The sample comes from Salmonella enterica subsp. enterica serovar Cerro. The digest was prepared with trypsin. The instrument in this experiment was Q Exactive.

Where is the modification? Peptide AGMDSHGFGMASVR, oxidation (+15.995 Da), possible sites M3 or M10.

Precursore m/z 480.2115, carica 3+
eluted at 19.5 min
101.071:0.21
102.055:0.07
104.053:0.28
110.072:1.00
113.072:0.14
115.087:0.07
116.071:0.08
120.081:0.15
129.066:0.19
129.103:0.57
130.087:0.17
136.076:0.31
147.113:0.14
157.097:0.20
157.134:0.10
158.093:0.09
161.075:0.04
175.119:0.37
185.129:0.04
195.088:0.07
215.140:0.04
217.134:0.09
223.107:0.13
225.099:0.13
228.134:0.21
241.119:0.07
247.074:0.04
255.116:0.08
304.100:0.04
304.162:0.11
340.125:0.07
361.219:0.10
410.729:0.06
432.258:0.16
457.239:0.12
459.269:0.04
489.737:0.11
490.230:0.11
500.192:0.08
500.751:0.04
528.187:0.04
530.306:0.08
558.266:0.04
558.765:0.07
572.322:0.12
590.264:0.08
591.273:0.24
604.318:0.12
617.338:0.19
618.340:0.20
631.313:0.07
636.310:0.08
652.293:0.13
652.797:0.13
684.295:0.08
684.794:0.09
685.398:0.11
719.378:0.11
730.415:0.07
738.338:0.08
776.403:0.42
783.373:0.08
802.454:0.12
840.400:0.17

Position of the modification: M10. Written out: AGMDSHGFGM[Oxidation]ASVR. Compatible with y(11) 2+ at 590.264, y(6) at 636.310 and y(8) at 840.400: M10. Not compatible: M3.

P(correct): 0.99
Marked peaks:
101.071,a(2)
104.053,M immonium
110.072,H immonium
120.081,F immonium
129.066,b(2)
158.093,y(1)-NH3
175.119,y(1)
340.125,internal-DSH
361.219,y(3)
432.258,y(4)
558.266,y(11)-CH4SO 2+
590.264,y(11) 2+
636.310,y(6)
652.293,y(13)-CH4SO 2+
652.797,y(13)-CH4SO 2+ iso1
684.295,y(13) 2+
684.794,y(13) 2+ iso1
776.403,y(8)-CH4SO
783.373,y(7)
840.400,y(8)